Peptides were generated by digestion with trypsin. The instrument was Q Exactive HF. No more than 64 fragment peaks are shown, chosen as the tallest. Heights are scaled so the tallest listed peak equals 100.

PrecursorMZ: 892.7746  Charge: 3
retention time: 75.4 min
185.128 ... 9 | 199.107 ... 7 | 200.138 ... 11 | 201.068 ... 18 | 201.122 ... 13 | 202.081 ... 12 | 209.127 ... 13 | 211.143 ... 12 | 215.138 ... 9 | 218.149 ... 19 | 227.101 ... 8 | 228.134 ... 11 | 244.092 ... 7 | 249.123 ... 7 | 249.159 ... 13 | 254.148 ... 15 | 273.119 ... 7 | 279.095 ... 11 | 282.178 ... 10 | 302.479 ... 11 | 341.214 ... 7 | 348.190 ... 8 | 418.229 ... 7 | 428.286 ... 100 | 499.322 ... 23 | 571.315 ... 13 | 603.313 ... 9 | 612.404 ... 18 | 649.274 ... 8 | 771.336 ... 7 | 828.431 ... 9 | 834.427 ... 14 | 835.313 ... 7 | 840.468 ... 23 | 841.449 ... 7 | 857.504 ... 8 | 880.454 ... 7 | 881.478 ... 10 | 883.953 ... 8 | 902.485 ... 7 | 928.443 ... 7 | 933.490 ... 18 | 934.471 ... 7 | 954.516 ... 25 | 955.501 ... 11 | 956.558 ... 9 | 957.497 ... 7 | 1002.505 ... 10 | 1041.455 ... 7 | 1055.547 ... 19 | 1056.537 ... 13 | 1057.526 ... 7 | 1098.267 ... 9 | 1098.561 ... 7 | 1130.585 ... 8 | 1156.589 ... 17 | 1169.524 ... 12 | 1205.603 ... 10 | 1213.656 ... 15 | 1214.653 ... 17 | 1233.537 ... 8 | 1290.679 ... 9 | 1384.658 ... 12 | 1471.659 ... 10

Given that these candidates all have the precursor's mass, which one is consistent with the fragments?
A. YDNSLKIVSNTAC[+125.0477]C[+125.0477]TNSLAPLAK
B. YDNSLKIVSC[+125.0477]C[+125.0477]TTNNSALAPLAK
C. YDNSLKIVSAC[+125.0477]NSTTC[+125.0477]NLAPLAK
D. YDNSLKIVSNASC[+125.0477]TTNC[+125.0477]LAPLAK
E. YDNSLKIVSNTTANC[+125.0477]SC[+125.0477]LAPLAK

It is D, YDNSLKIVSNASC[+125.0477]TTNC[+125.0477]LAPLAK.

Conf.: 99%
What each peak is:
  185.128 internal LA
  200.138 y2-H2O
  201.122 y2-NH3
  202.081 internal NS
  211.143 internal PL
  218.149 y2
  273.119 internal SNA
  279.095 b2
  282.178 internal LAP
  428.286 y4
  499.322 y5
  603.313 b11²⁺
  612.404 y6
  834.427 b7
  840.468 y7
  933.490 b8
  954.516 y8
  1055.547 y9
  1156.589 y10
  1205.603 b11
  1384.658 y11